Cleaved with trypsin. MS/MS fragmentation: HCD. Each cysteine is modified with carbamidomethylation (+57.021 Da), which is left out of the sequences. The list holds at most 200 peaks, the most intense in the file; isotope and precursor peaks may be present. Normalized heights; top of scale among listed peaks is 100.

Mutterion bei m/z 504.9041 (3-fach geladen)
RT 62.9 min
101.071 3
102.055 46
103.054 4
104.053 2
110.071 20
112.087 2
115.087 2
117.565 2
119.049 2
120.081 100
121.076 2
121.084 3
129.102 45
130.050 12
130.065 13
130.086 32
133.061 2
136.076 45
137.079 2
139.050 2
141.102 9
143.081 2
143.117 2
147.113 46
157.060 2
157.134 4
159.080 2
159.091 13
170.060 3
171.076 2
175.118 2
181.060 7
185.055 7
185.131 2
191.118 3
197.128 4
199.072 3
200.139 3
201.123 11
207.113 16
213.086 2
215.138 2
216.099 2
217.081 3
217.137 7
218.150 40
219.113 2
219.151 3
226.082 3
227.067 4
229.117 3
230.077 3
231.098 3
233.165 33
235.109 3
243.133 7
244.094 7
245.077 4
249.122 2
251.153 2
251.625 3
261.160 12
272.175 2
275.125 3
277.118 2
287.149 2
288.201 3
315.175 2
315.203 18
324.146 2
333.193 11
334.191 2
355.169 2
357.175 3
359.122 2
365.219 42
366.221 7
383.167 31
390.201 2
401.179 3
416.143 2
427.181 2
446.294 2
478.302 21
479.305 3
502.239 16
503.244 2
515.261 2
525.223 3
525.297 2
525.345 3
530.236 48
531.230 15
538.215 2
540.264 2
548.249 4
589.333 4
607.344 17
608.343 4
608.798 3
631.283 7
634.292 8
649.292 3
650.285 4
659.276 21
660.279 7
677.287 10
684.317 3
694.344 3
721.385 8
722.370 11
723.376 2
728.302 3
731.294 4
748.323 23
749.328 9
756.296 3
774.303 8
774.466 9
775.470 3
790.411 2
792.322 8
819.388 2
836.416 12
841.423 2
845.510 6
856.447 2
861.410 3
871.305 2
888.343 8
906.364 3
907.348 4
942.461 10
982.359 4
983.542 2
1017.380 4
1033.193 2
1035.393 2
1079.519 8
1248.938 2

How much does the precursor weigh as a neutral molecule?
Subtract 1.00728 from the m/z and multiply the result by 3: 1511.690 Da.

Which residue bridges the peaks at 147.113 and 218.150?
The peaks are 71.037 apart, matching alanine (A) with residue mass 71.037.

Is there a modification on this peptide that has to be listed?
Yes, as follows: deamidation on N6.

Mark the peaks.
m/z 147.113: y1 +K
m/z 218.150: y2 +A
m/z 365.219: y3 +F
m/z 478.302: y4 +L
m/z 607.344: y5 +E
m/z 721.385: y6 +N
m/z 836.416: y7 +N[+0.9840]
m/z 245.077: b2 +ED
m/z 401.179: b3 +R
m/z 548.249: b4 +F
m/z 677.287: b5 +E
m/z 792.322: b6 +N[+0.9840]
m/z 906.364: b7 +N
m/z 1035.393: b8 +E
m/z 129.102: y1-H2O
m/z 130.086: y1-NH3
m/z 200.139: y2-H2O
m/z 201.123: y2-NH3
m/z 589.333: y5-H2O
m/z 819.388: y7-NH3
m/z 227.067: b2-H2O
m/z 383.167: b3-H2O
m/z 530.236: b4-H2O
m/z 659.276: b5-H2O
m/z 774.303: b6-H2O
m/z 888.343: b7-H2O
m/z 1017.380: b8-H2O
m/z 102.055: a1
m/z 217.081: a2
m/z 649.292: a5
m/z 191.118: internal FA-CO
m/z 215.138: internal EL-CO
m/z 216.099: internal NE-CO
m/z 219.113: internal FA
m/z 226.082: internal NE-H2O
m/z 230.077: internal N[+0.9840]N
m/z 233.165: internal LF-CO
m/z 243.133: internal EL
m/z 244.094: internal NE
m/z 249.122: internal FE-CO
m/z 261.160: internal LF
m/z 277.118: internal FE
m/z 357.175: internal NEL
m/z 359.122: internal EN[+0.9840]N
m/z 390.201: internal ELF
m/z 112.087: immonium R-NH3
m/z 120.081: immonium F
m/z 121.084: immonium F iso1
m/z 219.151: y2 iso1
m/z 366.221: y3 iso1
m/z 479.305: y4 iso1
m/z 608.343: y5 iso1
m/z 660.279: b5-H2O iso1

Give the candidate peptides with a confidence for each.
1) EDRFEN[+0.9840]NELFAK [90%]
2) EDRFENN[+0.9840]ELFAK [10%]

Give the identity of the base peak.
The peak at m/z 120.081 belongs to immonium F, i.e. the immonium ion of phenylalanine.

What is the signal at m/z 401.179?
For m/z 401.179, the assignment is b3: the first 3 residues (EDR), charge 1+.

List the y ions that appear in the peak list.
y1, y2, y3, y4, y5, y6 and y7.

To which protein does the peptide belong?
Protein diaphanous homolog 1 (DIAPH1, O60610), residues 803 to 814.